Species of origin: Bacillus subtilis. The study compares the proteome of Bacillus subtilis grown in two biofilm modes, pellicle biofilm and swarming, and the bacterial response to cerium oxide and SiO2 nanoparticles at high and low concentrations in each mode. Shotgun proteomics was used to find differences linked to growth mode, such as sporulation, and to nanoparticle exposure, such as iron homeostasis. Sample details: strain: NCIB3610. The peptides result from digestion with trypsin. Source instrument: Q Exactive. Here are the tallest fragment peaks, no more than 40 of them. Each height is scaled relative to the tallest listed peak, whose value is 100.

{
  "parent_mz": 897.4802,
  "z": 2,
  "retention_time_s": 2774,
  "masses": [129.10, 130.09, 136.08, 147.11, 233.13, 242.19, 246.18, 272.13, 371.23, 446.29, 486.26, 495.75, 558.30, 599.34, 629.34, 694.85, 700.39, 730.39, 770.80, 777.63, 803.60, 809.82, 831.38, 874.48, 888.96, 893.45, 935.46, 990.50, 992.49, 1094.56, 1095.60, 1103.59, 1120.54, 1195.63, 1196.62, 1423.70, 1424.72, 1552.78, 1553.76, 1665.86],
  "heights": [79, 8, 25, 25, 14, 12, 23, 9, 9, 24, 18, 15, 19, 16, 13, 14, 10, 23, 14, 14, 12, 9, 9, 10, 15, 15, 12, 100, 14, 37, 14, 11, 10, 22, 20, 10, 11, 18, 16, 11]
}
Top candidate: KIEDLTGYEAIDSIVK (very high)
PTMs: none | Elemental formula: C80H132N18O28 | Matched intensity: 49% | Backbone bonds with an ion: 11 of 15 | Protein: Dipicolinate synthase subunit B (dpaB, Q04810) | Location: 61-76
Fragment assignments: 129.10 is y1-H2O | 130.09 is y1-NH3 | 136.08 is Y immonium | 147.11 is y1 | 242.19 is b2 | 246.18 is y2 | 371.23 is b3 | 446.29 is y4 | 486.26 is b4 | 599.34 is b5 | 700.39 is b6 | 874.48 is y8 | 888.96 is p-NH3^2 | 1094.56 is y10 | 1120.54 is b10 | 1195.63 is y11 | 1552.78 is y14 | 1665.86 is y15